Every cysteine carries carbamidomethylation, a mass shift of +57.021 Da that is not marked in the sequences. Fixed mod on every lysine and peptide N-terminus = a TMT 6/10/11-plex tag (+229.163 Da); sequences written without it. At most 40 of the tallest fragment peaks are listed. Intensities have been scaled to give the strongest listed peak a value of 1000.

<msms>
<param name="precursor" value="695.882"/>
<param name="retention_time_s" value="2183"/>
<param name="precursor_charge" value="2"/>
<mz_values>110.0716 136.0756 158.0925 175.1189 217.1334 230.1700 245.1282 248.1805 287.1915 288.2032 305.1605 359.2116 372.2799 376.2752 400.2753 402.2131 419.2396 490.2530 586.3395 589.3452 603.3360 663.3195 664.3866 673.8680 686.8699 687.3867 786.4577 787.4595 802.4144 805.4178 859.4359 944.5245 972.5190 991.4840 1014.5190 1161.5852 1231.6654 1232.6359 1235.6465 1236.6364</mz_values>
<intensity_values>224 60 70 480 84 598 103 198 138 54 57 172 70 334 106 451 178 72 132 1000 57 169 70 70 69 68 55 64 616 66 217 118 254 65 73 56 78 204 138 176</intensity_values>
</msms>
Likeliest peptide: GLGETDGIPFR
Assignment confidence: 0.99
Alternatives: none found
Modifications: only the fixed ones
Formula: C59[13C]4H100N15[15N]O19
Theoretical neutral mass: 1389.7455 Da
Intensity explained: 68%
Precursor neutral mass: 1389.749 Da
Explained peaks:
mz,ion
589.3452,y5
802.4144,b6
230.1700,tag ion
175.1189,y1
402.2131,y3-NH3
972.5190,b8
859.4359,b7
419.2396,y3
287.1915,b1
586.3395,b4
944.5245,a8
400.2753,b2
245.1282,internal-PF
217.1334,internal-PF-CO
372.2799,a2
158.0925,y1-NH3
686.8699,parent-H2O 2+
687.3867,b5
805.4178,y7
991.4840,y9
305.1605,y2-NH3

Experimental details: The biological source of the sample is Oceanidesulfovibrio marinus. Sample details: run type: fraction series; strain: CS1; material: cells. Digest: trypsin. Instrument: Q Exactive Plus, HCD.